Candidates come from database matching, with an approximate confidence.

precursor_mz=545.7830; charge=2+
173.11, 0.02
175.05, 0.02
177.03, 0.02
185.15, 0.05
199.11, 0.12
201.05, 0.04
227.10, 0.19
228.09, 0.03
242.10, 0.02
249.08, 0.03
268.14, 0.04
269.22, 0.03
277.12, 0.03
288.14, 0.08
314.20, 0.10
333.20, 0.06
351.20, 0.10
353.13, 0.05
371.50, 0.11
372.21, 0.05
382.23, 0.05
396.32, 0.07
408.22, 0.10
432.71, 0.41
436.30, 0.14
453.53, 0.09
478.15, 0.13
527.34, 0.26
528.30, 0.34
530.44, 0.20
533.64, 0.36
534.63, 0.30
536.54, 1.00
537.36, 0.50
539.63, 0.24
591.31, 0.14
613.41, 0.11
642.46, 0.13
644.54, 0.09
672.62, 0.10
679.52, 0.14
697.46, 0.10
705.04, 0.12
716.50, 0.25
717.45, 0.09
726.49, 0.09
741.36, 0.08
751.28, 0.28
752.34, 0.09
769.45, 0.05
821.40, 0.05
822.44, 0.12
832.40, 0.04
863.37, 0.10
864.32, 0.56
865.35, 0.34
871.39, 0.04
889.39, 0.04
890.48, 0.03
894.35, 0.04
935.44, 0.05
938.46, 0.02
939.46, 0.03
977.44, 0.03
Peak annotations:
* 185.15 = y1
* 591.31 = y4
* 751.28 = y5
* 864.32 = y6
* 432.71 = y6²⁺
* 977.44 = y7
* 227.10 = b2
* 889.39 = b7-NH3
* 199.11 = a2
* 536.54 = precursor-H2O²⁺
* 752.34 = y5 M+1
* 865.35 = y6 M+1
Likeliest peptide: ILLC[+57.0215]ENYR[+10.0083] - 0.99
Modified residues: carbamidomethylation on C4 and a heavy SILAC label on R8
Theoretical neutral mass: 1089.5516 Da
Bonds covered: 5 of 7
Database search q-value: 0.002
From protein: Probable helicase with zinc finger domain (HELZ, P42694)
Neutral mass: 1089.551 Da

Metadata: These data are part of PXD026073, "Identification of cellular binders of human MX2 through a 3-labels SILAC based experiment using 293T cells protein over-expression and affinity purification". Organism: Homo sapiens. Sample conditions: strain: 293T; material: cell lysate; extract: streptavidin affinity purification. The protease here was trypsin. Which instrument? LTQ Orbitrap Velos. Fragment masses are of low resolution, good to about 0.5 m/z.